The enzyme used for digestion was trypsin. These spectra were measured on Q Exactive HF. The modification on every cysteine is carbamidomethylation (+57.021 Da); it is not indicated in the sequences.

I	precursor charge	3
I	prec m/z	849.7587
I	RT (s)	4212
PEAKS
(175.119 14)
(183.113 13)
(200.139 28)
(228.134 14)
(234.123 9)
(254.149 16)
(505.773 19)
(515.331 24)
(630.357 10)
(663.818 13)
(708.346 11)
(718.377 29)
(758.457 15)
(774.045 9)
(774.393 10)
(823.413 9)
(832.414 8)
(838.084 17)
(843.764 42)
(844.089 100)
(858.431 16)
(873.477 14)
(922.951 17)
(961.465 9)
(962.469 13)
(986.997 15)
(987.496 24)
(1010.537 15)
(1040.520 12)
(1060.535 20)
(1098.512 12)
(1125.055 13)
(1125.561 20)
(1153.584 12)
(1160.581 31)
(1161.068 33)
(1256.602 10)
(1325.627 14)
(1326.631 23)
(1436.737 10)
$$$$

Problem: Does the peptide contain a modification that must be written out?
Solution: Modifications to report: none.

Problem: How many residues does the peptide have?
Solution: A total of 22 residues.

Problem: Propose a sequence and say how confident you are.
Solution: QVAEFKEAFQLMDHDKDGILGR, almost certain, 99%

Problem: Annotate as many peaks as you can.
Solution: 175.12 [y1], 200.14 [a2], 228.13 [b2], 505.77 [y9^2], 515.33 [y5], 630.36 [y6], 758.46 [y7], 774.05 [y20^3], 832.41 [b7], 843.76 [p-H2O^3], 844.09 [p-NH3^3], 858.43 [y15^2], 873.48 [y8], 922.95 [y16^2], 987.00 [y17^2], 987.50 [y17^2+i], 1010.54 [y9], 1060.54 [y18^2], 1125.06 [y19^2], 1125.56 [y10], 1160.58 [y20^2], 1256.60 [y11]